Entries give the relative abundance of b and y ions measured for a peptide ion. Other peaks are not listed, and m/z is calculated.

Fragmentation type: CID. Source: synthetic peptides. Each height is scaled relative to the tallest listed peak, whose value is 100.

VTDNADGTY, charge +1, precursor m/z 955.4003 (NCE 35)
340.150  1 (y3)
430.193  7 (b4)
455.177  3 (y4)
501.230  36 (b5)
526.214  5 (y5)
616.257  66 (b6)
640.257  20 (y6)
673.279  14 (b7)
755.284  14 (y7)
774.326  100 (b8)
856.332  5 (y8)

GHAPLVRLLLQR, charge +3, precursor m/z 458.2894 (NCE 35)
195.088  20 (b2)
266.125  11 (b3)
554.372  46 (y9++)
589.890  100 (y10++)

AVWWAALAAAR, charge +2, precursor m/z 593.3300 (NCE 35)
171.113  1 (b2)
175.119  3 (y1)
246.156  16 (y2)
317.193  38 (y3)
357.192  9 (b3)
388.230  37 (y4)
415.238  1 (y8++)
501.314  17 (y5)
508.277  100 (y9++)
543.271  23 (b4)
557.811  27 (y10++)
572.352  47 (y6)
614.309  19 (b5)
643.389  29 (y7)
685.346  14 (b6)
798.430  30 (b7)
829.468  18 (y8)
869.467  41 (b8)
940.504  13 (b9)
1011.541  8 (b10)
1015.547  10 (y9)

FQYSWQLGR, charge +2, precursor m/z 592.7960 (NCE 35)
232.140  6 (y2)
276.134  40 (b2)
345.224  9 (y3)
439.198  11 (b3)
455.233  2 (y7++)
473.283  11 (y4)
519.262  3 (y8++)
526.230  4 (b4)
659.362  14 (y5)
712.309  3 (b5)
746.394  33 (y6)
840.367  4 (b6)
909.458  100 (y7)
953.452  5 (b7)
1010.473  1 (b8)

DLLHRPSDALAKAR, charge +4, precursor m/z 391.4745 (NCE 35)
175.119  1 (y1)
223.148  2 (y4++)
229.118  8 (b2)
246.156  3 (y2)
310.179  3 (y9+++)
315.208  12 (y6++)
318.185  4 (b5++)
342.202  1 (b3)
362.212  5 (y10+++)
374.251  4 (y3)
407.899  46 (y11+++)
439.914  2 (b12+++)
445.593  100 (y12+++)
464.764  9 (y9++)
467.741  5 (b8++)
483.288  1 (y13+++)
503.259  4 (b9++)
542.815  2 (y10++)
559.801  3 (b10++)
595.320  2 (b11++)